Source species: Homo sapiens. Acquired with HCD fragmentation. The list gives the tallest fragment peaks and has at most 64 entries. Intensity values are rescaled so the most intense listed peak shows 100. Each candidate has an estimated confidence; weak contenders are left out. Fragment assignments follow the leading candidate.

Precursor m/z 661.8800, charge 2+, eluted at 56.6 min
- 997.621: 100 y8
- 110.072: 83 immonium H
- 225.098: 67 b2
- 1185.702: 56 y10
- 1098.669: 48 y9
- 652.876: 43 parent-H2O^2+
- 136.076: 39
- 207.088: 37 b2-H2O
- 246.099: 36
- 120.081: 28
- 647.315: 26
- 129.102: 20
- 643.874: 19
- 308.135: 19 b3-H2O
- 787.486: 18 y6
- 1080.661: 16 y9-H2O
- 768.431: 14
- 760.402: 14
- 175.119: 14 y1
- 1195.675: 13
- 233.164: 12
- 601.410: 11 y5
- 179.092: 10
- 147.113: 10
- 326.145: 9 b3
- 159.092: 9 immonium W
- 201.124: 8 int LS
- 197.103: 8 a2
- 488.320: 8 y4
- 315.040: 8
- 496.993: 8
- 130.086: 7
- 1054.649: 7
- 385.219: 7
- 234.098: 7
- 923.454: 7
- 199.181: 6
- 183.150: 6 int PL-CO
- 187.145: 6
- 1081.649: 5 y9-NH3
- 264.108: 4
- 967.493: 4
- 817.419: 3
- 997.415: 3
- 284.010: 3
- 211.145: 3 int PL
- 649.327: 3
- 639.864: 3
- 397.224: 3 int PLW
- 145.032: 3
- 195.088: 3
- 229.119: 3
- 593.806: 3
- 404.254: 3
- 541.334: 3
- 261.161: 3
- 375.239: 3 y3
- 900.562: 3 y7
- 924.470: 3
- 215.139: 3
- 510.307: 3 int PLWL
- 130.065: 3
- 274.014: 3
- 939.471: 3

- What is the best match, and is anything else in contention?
  HSTPLWLLLSR (very strong)

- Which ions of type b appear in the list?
  b2 and b3.

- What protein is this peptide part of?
  Pre-mRNA-processing factor 6 (PRPF6, O94906), residues 741 to 751.

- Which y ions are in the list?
  y1, y3, y4, y5, y6, y7, y8, y9 and y10.

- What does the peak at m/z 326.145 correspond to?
  The ion at m/z 326.145 is b3, corresponding to the first 3 residues (HST), charge 1+.